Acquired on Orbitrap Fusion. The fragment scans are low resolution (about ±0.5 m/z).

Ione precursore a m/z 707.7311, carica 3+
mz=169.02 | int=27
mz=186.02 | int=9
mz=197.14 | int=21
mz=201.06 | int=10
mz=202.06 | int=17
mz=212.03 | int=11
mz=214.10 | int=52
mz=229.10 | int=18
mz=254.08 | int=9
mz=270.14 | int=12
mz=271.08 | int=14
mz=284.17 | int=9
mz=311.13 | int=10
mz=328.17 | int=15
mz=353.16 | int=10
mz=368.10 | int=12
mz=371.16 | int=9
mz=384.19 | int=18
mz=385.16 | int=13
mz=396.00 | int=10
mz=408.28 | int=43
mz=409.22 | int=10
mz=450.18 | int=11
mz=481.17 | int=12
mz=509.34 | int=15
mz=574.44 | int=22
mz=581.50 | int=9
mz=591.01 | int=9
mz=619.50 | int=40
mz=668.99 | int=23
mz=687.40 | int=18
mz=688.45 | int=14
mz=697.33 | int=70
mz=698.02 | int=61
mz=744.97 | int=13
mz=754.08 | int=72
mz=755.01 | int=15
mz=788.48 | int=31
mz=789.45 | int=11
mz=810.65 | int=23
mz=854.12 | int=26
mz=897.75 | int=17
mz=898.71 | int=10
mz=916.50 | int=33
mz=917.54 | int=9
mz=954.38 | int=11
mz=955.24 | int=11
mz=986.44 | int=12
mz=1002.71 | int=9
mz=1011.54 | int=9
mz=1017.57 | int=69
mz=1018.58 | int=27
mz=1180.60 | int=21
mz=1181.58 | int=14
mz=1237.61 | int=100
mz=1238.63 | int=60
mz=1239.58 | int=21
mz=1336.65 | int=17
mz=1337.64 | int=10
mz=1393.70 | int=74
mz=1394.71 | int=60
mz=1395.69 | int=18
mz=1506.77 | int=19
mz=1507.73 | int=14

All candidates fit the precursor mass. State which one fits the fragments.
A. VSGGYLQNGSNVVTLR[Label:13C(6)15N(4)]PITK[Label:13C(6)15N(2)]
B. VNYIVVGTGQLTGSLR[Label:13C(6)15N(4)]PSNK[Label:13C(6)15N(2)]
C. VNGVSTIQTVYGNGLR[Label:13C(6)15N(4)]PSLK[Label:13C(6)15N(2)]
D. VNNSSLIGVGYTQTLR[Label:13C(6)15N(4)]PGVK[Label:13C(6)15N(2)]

Result: D, VNNSSLIGVGYTQTLR[Label:13C(6)15N(4)]PGVK[Label:13C(6)15N(2)].

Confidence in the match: very high, 99%
Identified fragments:
1237.61	y11
1393.70	y13
754.08	y14(2+)
697.33	y13(2+)
1017.57	y9
1394.71	y13 M+1
1238.63	y11 M+1
214.10	b2
408.28	y4
619.50	y11(2+)
916.50	y8
788.48	y7
1018.58	y9 M+1
854.12	y16(2+)
668.99	y12(2+)
810.65	y15(2+)
574.44	y5
1180.60	y10
1506.77	y14
687.40	y6
1336.65	y12
897.75	y17(2+)
328.17	b3
509.34	y9(2+)
1507.73	y14 M+1
1181.58	y10 M+1
744.97	y14-H2O(2+)
954.38	y18(2+)
789.45	y7 M+1
311.13	y3
1337.64	y12 M+1
409.22	y4 M+1
591.01	y10(2+)
254.08	y2
186.02	a2
917.54	y8 M+1
1011.54	y19(2+)